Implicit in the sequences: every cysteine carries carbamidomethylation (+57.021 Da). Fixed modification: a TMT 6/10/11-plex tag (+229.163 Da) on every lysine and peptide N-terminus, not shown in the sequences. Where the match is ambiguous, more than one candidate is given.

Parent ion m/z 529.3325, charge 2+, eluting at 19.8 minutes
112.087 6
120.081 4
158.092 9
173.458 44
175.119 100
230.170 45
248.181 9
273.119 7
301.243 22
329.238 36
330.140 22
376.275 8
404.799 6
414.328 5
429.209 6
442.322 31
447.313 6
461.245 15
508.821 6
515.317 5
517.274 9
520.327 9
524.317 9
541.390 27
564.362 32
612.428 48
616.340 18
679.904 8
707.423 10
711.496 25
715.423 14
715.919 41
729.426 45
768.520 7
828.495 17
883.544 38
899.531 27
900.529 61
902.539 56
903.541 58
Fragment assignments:
175.119 → y1
517.274 → y5
616.340 → y6
729.426 → y7
329.238 → b1
442.322 → b2
541.390 → b3
612.428 → b4
711.496 → b5
768.520 → b6
883.544 → b7
158.092 → y1-NH3
273.119 → y2-NH3
330.140 → y3-NH3
429.209 → y4-NH3
301.243 → a1
414.328 → a2
520.327 → parent-H2O^2
112.087 → imm R-NH3
230.170 → intact tag
Leading candidate: VIVAVGDR
Confidence: high
Could also be: none
Chemical formula: C44[13C]4H85N12[15N]O13; Monoisotopic mass: 1056.6494 Da; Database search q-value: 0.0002; Source protein: Nuclear pore membrane glycoprotein 210 (NUP210, Q8TEM1); Species: Homo sapiens; Neutral mass: 1056.650 Da; Order not shown by the fragments: none

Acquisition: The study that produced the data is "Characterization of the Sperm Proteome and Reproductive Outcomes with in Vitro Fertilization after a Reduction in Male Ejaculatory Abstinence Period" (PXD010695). Sample organism: Homo sapiens. The sample: material: sperm from semen; clinical group: normal. Proteolytic enzyme: trypsin. Spectra from Orbitrap Fusion, fragmentation method HCD.